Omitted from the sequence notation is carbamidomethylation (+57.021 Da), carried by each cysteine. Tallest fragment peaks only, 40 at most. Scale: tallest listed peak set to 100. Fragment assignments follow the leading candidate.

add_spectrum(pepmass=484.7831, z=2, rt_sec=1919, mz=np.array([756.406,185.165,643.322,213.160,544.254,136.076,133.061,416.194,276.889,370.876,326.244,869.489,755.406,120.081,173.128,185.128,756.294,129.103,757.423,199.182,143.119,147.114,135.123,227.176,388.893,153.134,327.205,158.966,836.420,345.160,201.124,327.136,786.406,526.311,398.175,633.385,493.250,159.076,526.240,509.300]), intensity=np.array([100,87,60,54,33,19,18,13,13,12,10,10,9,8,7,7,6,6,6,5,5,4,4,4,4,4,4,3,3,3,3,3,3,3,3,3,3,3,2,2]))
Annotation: 185.128 (y1 +R(+10.01)); 345.160 (y2 +C); 416.194 (y3 +A); 544.254 (y4 +Q); 643.322 (y5 +V); 756.406 (y6 +I); 869.489 (y7 +I); 213.160 (b2 +VI); 326.244 (b3 +I); 526.240 (y4-18); 185.165 (a2); 199.182 (int. II-28); 227.176 (int. II)
Sequence: VIIVQACR(+10.01) - very high, 99%
Elemental formula: C35[13C]6H75N9[15N]4O11S; Monoisotopic mass: 967.5512 Da; Explained intensity: 71%; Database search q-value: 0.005; Measured neutral mass: 967.552 Da; Order taken from the database: none

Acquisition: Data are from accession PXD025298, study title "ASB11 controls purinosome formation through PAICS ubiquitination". Organism of origin: Homo sapiens. Peptides were generated by digestion with trypsin. Ion dissociation was performed by HCD.